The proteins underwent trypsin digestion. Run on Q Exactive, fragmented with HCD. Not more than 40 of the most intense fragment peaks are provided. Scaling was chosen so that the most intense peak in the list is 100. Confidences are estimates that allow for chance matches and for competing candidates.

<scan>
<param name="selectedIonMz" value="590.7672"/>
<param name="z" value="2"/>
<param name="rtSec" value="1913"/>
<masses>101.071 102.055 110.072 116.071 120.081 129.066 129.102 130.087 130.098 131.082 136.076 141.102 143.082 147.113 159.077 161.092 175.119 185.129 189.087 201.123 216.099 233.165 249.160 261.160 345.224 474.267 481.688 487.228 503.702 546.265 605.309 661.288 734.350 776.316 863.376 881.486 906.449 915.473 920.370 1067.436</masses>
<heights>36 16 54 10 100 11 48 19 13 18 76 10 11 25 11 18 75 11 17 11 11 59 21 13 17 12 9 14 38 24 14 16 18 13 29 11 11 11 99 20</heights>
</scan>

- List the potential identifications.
  LFGSDDNQER 99%

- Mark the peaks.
  175.119 y1
546.265 y4
661.288 y5
776.316 y6
920.370 y8
1067.436 y9
261.160 b2
233.165 a2
101.071 immonium Q
102.055 immonium E
120.081 immonium F

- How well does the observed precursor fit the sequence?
  Theoretical m/z = 590.7651, thus error = +3.6 ppm.